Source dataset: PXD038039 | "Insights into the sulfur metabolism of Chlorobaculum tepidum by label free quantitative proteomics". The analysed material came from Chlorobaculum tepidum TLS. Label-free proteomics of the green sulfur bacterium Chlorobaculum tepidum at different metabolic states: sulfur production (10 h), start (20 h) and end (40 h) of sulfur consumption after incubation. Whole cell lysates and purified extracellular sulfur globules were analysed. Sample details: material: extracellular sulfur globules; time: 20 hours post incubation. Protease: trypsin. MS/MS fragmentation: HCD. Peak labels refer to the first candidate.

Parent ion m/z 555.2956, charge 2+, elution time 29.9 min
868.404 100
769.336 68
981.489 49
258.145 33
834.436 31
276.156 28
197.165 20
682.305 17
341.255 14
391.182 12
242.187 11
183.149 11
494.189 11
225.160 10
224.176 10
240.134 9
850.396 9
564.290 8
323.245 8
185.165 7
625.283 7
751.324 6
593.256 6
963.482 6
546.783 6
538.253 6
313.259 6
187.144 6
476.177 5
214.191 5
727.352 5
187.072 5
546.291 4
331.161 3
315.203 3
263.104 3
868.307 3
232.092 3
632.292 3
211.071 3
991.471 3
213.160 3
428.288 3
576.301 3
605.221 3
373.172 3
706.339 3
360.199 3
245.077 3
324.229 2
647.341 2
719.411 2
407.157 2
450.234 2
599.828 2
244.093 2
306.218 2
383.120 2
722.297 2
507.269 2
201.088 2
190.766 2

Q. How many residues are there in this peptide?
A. Residues: 10.

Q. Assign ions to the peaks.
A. 276.16 is y2 +EK, 391.18 is y3 +D, 538.25 is y4 +F, 625.28 is y5 +S, 682.31 is y6 +G, 769.34 is y7 +S, 868.40 is y8 +V, 981.49 is y9 +L, 242.19 is b2 +KL, 341.26 is b3 +V, 428.29 is b4 +S, 719.41 is b7 +GSF, 834.44 is b8 +D, 963.48 is b9 +E, 258.15 is y2-H2O, 373.17 is y3-H2O, 751.32 is y7-H2O, 850.40 is y8-H2O, 224.18 is b2-H2O, 225.16 is b2-NH3, 323.25 is b3-H2O, 324.23 is b3-NH3, 214.19 is a2, 313.26 is a3, 546.29 is prec-H2O²⁺, 546.78 is prec-NH3²⁺, 185.17 is int LV-CO, 213.16 is int LV, 232.09 is int SGS, 245.08 is int DE, 263.10 is int FD, 331.16 is int VSGS, 407.16 is int GSFD

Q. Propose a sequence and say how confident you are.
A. KLVSGSFDEK
Confidence in the match: almost certain
Other contenders: n/a

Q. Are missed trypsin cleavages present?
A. n = 1; after K1.

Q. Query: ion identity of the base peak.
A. The ion y8 accounts for m/z 868.404: the last 8 residues (VSGSFDEK), charge 1+.

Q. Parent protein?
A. WD-repeat family protein (CT1986, Q8KB12), residues 61 to 70.